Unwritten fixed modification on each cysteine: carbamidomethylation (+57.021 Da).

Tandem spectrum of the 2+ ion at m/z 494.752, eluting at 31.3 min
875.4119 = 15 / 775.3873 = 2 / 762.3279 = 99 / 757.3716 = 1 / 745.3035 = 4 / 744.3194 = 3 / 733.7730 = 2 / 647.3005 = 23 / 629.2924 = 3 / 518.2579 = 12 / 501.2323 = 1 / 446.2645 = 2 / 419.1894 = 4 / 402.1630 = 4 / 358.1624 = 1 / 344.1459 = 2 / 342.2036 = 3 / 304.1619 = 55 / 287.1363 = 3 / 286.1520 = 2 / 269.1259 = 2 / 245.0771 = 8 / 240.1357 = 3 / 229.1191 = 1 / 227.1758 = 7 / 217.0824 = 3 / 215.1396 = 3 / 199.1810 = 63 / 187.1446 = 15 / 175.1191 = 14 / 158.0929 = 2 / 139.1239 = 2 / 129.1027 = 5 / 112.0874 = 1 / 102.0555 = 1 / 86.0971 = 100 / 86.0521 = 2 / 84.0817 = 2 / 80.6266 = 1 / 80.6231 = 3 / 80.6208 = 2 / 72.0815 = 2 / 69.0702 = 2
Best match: LIDEVDER
Match confidence: 99%
PTMs: none; Formula: C41H69N11O17; Explained intensity: 90%; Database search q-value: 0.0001; From protein: Chaperone protein ClpB (clpB, A0AAE6ITN5); Observed mass: 987.489 Da; Stretches of unproven order: none
Assignments: 72.08 = V immonium | 86.10 = L/I immonium | 102.06 = E immonium | 112.09 = R-NH3 immonium | 158.09 = y1-NH3 | 175.12 = y1 | 199.18 = a2 | 217.08 = internal-DE-CO | 227.18 = b2 | 229.12 = internal-ID | 245.08 = internal-DE | 286.15 = y2-H2O | 287.14 = y2-NH3 | 304.16 = y2 | 342.20 = b3 | 344.15 = internal-DEV | 358.16 = internal-IDE | 402.16 = y3-NH3 | 419.19 = y3 | 501.23 = y4-NH3 | 518.26 = y4 | 629.29 = y5-H2O | 647.30 = y5 | 744.32 = y6-H2O | 745.30 = y6-NH3 | 762.33 = y6 | 875.41 = y7

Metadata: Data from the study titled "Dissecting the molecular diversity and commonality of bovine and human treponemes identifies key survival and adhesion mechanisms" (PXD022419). Conditions of this sample: organism: Treponema phagedenis; material: cell pellet. Proteins were subjected to digestion with trypsin. Instrument for these spectra: Q Exactive.